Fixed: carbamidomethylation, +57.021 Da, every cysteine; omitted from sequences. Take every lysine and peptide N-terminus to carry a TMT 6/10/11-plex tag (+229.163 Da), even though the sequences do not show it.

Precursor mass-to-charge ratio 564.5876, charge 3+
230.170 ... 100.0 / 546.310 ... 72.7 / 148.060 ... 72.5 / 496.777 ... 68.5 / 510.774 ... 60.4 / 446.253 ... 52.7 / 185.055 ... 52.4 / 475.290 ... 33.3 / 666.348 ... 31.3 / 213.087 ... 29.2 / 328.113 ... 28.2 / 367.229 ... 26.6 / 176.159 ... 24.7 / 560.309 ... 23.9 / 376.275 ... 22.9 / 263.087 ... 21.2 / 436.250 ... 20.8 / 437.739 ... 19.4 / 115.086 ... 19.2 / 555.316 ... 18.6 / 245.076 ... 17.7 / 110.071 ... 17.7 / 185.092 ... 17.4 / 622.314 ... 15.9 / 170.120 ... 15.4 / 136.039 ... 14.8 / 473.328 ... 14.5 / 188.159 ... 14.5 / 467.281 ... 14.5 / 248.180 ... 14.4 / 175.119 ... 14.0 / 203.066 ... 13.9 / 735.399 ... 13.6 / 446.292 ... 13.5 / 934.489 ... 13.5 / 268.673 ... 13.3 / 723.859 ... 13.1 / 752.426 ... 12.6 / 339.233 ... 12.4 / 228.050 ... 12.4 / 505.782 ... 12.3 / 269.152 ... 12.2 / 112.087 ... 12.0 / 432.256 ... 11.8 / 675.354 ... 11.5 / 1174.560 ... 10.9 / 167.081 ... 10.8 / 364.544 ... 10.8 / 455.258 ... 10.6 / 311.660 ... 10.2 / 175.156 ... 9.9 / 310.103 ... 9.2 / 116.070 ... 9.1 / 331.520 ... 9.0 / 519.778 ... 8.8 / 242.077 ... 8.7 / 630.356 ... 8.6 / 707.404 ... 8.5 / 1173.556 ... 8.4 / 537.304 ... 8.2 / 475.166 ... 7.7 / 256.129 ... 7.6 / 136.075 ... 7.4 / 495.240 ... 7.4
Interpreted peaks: y1 (148.060); y2 (263.087); y4 (475.166); b1 (367.229); b6^2 (495.240); y2-18 (245.076); b2-98 (436.250); b4-98 (622.314); b4-98^2 (311.660); b5-98 (735.399); b6-98^2 (446.253); b7-98^2 (510.774); b8-98^2 (560.309); b10-98^2 (666.348); b11-98^2 (723.859); a1 (339.233); internal PDD (328.113); imm(H) (110.071); imm(R-17) (112.087); tag ion (230.170)
Sequence: HS[Phospho]EGLREVPDDE (very strong)
Modified residues: phosphorylation on S2 | Formula: C64[13C]4H108N18[15N]O29P | Monoisotopic mass: 1690.7402 Da | Source protein: MTOR-associated protein MEAK7 (MEAK7, Q6P9B6) | Protein positions: 445-456 | Order not fixed by the main ion series: S2-R6, E7-V8, P9-D10

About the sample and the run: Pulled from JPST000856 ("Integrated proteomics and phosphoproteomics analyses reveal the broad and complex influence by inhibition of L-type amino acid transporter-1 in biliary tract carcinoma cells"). Material from Homo sapiens was analysed. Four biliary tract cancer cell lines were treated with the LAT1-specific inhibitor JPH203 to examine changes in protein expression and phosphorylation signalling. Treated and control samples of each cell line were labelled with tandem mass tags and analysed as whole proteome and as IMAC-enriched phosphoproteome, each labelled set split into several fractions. Protease: trypsin. Which instrument? Q Exactive.